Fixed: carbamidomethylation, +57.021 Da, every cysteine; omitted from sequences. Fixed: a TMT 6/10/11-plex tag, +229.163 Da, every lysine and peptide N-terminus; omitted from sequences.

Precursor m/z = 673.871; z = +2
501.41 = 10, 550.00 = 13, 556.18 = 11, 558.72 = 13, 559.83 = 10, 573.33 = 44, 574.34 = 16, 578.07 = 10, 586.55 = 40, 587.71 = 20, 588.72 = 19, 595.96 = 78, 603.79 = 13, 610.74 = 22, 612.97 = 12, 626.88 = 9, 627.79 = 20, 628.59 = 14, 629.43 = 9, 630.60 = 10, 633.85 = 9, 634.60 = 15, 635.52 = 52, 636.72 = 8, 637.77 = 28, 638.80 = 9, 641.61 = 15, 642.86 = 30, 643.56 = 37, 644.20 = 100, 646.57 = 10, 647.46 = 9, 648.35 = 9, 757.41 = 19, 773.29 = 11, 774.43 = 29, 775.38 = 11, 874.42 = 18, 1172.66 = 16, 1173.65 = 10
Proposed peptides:
- SRTAEINNGR (prob. 0.99)
Chemical formula: C51[13C]4H96N19[15N]O19; Share of listed intensity explained: 22%; Residues the ladder does not order: S1-R2, A4-E5, I6-N7, N8-G9
Marked peaks: 501.41 is b7++; 573.33 is y5; 574.34 is b3; 757.41 is b5-NH3; 773.29 is y7; 774.43 is b5; 775.38 is b5 13C; 874.42 is y8; 1172.66 is b9; 1173.65 is b9 13C

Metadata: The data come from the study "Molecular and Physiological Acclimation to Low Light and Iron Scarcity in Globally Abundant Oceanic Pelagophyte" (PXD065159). Origin (species): Pelagomonas calceolata. Proteolysis: trypsin. Instrument: LTQ Orbitrap Velos; fragmentation: CID. Fragments were measured at unit resolution, so match them within 0.5 m/z.